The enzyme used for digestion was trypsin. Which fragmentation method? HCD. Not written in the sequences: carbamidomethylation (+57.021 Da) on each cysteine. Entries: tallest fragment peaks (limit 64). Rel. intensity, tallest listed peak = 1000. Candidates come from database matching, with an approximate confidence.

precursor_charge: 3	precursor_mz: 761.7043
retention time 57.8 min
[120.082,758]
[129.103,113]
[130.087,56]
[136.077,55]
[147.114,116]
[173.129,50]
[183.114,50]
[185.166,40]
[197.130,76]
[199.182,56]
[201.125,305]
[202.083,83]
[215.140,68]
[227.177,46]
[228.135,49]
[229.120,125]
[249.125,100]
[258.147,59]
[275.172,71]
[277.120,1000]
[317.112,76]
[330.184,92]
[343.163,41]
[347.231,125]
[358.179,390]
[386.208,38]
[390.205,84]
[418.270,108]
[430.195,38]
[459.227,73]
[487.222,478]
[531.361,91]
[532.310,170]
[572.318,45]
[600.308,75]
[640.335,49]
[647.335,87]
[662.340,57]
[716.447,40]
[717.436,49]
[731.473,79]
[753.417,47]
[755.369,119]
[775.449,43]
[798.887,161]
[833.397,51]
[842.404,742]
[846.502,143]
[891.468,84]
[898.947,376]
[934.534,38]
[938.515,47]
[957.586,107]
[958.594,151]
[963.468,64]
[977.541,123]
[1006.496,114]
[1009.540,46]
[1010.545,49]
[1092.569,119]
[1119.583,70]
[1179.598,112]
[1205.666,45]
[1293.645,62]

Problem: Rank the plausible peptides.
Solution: [-17.0265]-QVFEISSGEGFLDMIDKEQK, probability 0.99

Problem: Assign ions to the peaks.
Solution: imm F (120.082); y1-H2O (129.103); y1-NH3 (130.087); y1 (147.114); int(IS-CO) (173.129); a2 (183.114); int(IS) (201.125); int(LD) (229.120); int(FE-CO) (249.125); y2-NH3 (258.147); y2 (275.172); int(FE) (277.120); a3 (330.184); b3 (358.179); y3-H2O (386.208); int(FEI) (390.205); a4 (459.227); b4 (487.222); y4 (532.310); b5 (600.308); y5 (647.335); y11^2 (662.340); y13^2 (755.369); y14^2 (798.887); y15-H2O^2 (833.397); y15^2 (842.404); y7 (891.468); y16^2 (898.947); y17^2 (963.468); y8 (1006.496); y9 (1119.583)

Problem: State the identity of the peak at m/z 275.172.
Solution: m/z 275.172 is identified as y2, representing the last 2 residues (QK), charge 1+.